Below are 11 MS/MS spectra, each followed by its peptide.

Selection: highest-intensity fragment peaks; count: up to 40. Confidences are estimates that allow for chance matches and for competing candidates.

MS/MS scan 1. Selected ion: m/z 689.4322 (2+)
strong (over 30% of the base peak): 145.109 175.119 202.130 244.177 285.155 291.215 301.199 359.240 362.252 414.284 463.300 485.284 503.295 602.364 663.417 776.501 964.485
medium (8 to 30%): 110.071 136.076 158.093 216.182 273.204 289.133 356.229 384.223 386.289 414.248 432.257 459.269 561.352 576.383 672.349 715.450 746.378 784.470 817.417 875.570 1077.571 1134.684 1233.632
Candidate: (+144.10)-VSTAVLSITAK(+144.10)
P(correct): 99%
Ion assignments: 145.109 tag ion, 216.182 a1, 244.177 b1, 273.204 y1-H2O, 291.215 y1, 362.252 y2, 414.248 b3-H2O, 432.257 b3, 463.300 y3, 485.284 b4-H2O, 503.295 b4, 576.383 y4, 602.364 b5, 663.417 y5, 715.450 b6, 776.501 y6, 784.470 b7-H2O, 875.570 y7, 1134.684 y10

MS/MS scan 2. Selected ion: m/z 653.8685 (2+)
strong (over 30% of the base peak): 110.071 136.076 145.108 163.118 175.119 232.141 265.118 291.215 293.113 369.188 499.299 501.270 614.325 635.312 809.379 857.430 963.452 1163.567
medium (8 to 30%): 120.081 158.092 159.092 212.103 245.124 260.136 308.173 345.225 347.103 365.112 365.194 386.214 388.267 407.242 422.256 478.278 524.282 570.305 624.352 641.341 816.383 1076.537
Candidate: (+144.10)-YVYITTMK(+144.10)
P(correct): 99%
Ion assignments: 136.076 Imm-Y, 145.108 tag ion, 291.215 y1, 308.173 b1, 407.242 b2, 422.256 y2, 570.305 b3, 624.352 y4

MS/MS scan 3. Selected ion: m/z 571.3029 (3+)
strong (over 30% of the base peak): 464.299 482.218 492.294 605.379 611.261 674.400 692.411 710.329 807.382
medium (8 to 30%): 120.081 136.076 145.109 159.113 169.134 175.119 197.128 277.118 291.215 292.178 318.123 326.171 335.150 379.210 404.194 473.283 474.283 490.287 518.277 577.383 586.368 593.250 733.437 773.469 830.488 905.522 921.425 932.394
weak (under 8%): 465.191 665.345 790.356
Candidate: (+144.10)-FSLLSVNPVEFC(+57.02)R
P(correct): 99%
Ion assignments: 120.081 Imm-F, 145.109 tag ion, 169.134 int PV-CO, 175.119 y1, 197.128 int PV, 277.118 int EF, 292.178 b1, 318.123 y2-NH3, 326.171 int PVE, 335.150 y2, 379.210 b2, 404.194 y6²⁺, 464.299 a3, 465.191 y3-NH3, 474.283 b3-H2O, 482.218 y3, 492.294 b3, 577.383 a4, 593.250 y4-H2O, 605.379 b4, 611.261 y4, 674.400 b5-H2O, 692.411 b5, 710.329 y5, 773.469 b6-H2O, 790.356 y6-NH3, 807.382 y6, 905.522 b7, 921.425 y7

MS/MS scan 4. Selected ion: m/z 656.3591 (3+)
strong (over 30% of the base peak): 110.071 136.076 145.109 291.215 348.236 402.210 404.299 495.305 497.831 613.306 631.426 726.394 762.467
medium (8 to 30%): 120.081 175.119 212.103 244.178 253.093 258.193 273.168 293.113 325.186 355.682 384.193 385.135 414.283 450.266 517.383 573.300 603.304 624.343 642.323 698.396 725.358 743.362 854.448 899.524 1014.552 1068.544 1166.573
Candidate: (+144.10)-QEPNLQVDHMNLLK(+144.10)
P(correct): 99%
Ion assignments: 110.071 Imm-H, 145.109 tag ion, 212.103 int PN, 253.093 int DH, 273.168 b1, 291.215 y1, 325.186 int PNL, 402.210 b2, 404.299 y2, 450.266 y6²⁺, 517.383 y3, 603.304 b9²⁺, 613.306 b4, 631.426 y4, 698.396 a5, 726.394 b5, 762.467 y5, 854.448 b6, 899.524 y6, 1014.552 y7, 1068.544 b8

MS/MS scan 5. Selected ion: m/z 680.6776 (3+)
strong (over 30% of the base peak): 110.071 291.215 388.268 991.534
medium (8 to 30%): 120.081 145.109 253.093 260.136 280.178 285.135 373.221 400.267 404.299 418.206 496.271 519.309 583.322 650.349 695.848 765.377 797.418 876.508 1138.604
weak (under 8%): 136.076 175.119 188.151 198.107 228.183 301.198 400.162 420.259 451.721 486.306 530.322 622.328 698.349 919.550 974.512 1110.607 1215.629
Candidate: (+144.10)-RVFITDDFHDMMPK(+144.10)
P(correct): 99%
Ion assignments: 110.071 Imm-H, 120.081 Imm-F, 145.109 tag ion, 253.093 int HD, 285.135 int FH, 291.215 y1, 388.268 y2, 400.162 int DFH, 451.721 y6²⁺, 496.271 b7²⁺, 519.309 y3, 530.322 b3-NH3, 650.349 y4, 695.848 b10²⁺, 765.377 y5, 876.508 b6, 974.512 b7-NH3, 991.534 b7, 1110.607 a8, 1138.604 b8

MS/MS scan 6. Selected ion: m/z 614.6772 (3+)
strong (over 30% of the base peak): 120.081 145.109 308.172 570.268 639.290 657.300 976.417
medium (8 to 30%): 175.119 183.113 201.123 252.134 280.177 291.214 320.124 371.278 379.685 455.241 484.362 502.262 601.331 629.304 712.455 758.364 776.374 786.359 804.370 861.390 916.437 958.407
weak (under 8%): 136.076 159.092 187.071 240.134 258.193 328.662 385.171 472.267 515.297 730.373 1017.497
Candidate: (+144.10)-LIIPMITGEEVPTER
P(correct): 90%
Ion assignments: 145.109 tag ion, 175.119 y1, 258.193 b1, 371.278 b2, 484.362 b3, 502.262 y4, 601.331 y5, 712.455 b5, 730.373 y6, 916.437 y8

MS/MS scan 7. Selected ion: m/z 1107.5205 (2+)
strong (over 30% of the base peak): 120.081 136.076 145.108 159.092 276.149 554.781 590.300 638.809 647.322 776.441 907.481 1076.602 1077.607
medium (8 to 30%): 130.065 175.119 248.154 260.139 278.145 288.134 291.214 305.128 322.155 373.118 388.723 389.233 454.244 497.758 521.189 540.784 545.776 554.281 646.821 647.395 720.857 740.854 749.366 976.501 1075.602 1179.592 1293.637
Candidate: (+144.10)-TK(+144.10)EEMSNANFGFTWYT
P(correct): 90%
Ion assignments: 120.081 Imm-F, 136.076 Imm-Y, 145.108 tag ion, 159.092 Imm-W, 260.139 int TW-CO, 288.134 int TW, 590.300 b8²⁺, 638.809 b9-NH3²⁺, 647.322 b9²⁺, 647.395 b3, 720.857 b10²⁺, 740.854 b11-NH3²⁺, 749.366 b11²⁺, 776.441 b4, 907.481 b5, 976.501 b6-H2O, 1179.592 b8, 1293.637 b9

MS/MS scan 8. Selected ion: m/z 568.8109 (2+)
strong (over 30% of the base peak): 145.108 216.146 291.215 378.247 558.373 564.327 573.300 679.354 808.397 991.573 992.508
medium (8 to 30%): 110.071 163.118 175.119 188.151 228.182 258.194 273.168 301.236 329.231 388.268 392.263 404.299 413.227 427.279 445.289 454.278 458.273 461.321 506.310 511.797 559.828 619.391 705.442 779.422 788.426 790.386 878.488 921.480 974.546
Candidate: (+144.10)-AIEDWSK(+144.10)
P(correct): 99%
Ion assignments: 145.108 tag ion, 188.151 a1, 216.146 b1, 291.215 y1, 301.236 a2, 329.231 b2, 378.247 y2, 458.273 b3, 564.327 y3, 573.300 b4, 679.354 y4, 790.386 y5-H2O, 808.397 y5, 921.480 y6

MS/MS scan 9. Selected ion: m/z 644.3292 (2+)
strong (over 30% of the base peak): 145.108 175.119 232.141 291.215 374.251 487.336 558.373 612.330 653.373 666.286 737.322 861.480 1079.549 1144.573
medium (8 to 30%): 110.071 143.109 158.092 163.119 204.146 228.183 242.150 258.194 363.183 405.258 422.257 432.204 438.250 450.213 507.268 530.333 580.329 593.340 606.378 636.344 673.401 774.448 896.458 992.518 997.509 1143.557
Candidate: (+144.10)-SMSTDALM(+15.99)K(+144.10)
P(correct): 99%
Ion assignments: 145.108 tag ion, 204.146 a1, 232.141 b1, 291.215 y1, 363.183 b2, 374.251 y2-CH4SO, 432.204 b3-H2O, 438.250 y2, 450.213 b3, 487.336 y3-CH4SO, 558.373 y4-CH4SO, 612.330 prec-CH4SO²⁺, 666.286 b5, 673.401 y5-CH4SO, 737.322 b6, 774.448 y6-CH4SO, 861.480 y7-CH4SO, 992.518 y8-CH4SO

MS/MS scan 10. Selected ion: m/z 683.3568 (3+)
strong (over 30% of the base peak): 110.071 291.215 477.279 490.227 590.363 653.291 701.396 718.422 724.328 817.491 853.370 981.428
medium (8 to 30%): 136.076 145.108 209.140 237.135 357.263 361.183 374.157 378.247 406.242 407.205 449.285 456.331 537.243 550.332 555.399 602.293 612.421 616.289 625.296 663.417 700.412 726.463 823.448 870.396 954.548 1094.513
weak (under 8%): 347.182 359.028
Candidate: (+144.10)-SEEYAEQLHVQLADK(+144.10)
P(correct): 99%
Ion assignments: 110.071 Imm-H, 136.076 Imm-Y, 145.108 tag ion, 209.140 int HV-CO, 237.135 int HV, 291.215 y1, 361.183 b2, 406.242 y2, 477.279 y3, 490.227 b3, 590.363 y4, 616.289 b9²⁺, 625.296 a4, 653.291 b4, 700.412 y5-H2O, 701.396 y5-NH3, 718.422 y5, 724.328 b5, 817.491 y6, 853.370 b6, 954.548 y7, 981.428 b7, 1094.513 b8

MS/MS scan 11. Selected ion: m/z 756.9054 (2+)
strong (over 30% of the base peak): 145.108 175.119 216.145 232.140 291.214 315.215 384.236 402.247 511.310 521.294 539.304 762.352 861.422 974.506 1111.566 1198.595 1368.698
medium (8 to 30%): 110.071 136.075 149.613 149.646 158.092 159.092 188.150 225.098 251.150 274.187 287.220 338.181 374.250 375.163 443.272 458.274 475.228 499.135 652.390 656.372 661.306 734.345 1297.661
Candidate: (+144.10)-AVSHLVTWQDGR
P(correct): 99%
Ion assignments: 110.071 Imm-H, 145.108 tag ion, 158.092 y1-NH3, 159.092 Imm-W, 175.119 y1, 188.150 a1, 216.145 b1, 225.098 int SH, 232.140 y2, 251.150 int HL, 287.220 a2, 315.215 b2, 338.181 int SHL, 374.250 a3, 384.236 b3-H2O, 402.247 b3, 475.228 y4, 511.310 a4, 521.294 b4-H2O, 539.304 b4, 652.390 b5, 661.306 y5, 762.352 y6, 861.422 y7, 974.506 y8, 1111.566 y9, 1198.595 y10, 1297.661 y11

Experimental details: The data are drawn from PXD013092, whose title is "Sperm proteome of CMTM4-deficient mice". The sample derives from Mus musculus. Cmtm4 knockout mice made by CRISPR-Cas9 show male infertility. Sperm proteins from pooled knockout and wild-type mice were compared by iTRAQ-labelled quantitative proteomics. Recorded for this sample: material: sperm; itraq mix: Cmtm4 knockout and wild type. enzyme=trypsin. Instrument | Q Exactive.